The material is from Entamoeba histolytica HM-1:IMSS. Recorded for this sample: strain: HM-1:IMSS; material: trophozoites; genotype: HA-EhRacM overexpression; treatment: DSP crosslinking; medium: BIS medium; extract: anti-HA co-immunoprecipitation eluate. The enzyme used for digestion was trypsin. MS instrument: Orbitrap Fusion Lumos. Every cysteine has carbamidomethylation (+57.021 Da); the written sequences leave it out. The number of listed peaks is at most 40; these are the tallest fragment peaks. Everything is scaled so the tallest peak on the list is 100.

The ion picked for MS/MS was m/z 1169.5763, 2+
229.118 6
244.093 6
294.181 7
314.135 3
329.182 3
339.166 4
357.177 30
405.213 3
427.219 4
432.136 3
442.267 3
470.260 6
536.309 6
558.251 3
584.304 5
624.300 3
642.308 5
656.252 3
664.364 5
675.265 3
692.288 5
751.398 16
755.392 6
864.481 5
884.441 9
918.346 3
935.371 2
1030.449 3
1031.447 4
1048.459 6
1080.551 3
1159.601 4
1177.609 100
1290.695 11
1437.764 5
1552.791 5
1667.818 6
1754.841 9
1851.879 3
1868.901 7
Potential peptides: {"IDQLNSDDFIPSEISQLEFK": "99%"}
Mods: none
Chemical formula: C104H160N24O37
Monoisotopic mass: 2337.1376 Da
Precursor mass error: +0.2 ppm
Share of listed intensity explained: 87%
Protein match: protein disulfide-isomerase (EHI_133970, C4M1M6)
Location: 292-311
Protein's organism: Entamoeba histolytica
Precursor neutral mass: 2337.138 Da
Residues whose order the peaks leave open: I1-D2, S12-E13, L17-E18, F19-K20
Assigned peaks: 229.118 is b2 | 244.093 is DQ internal | 294.181 is y2 | 314.135 is PSE internal | 329.182 is a3 | 339.166 is b3-H2O | 357.177 is b3 | 405.213 is y3-H2O | 427.219 is IPSE internal | 432.136 is NSDD internal | 442.267 is a4 | 470.260 is b4 | 536.309 is y4 | 584.304 is b5 | 642.308 is PSEISQ internal | 664.364 is y5 | 751.398 is y6 | 864.481 is y7 | 1030.449 is b9-H2O | 1048.459 is b9 | 1080.551 is y9 | 1159.601 is y10-H2O | 1177.609 is y10 | 1290.695 is y11 | 1437.764 is y12 | 1552.791 is y13 | 1667.818 is y14 | 1754.841 is y15 | 1851.879 is y16-NH3 | 1868.901 is y16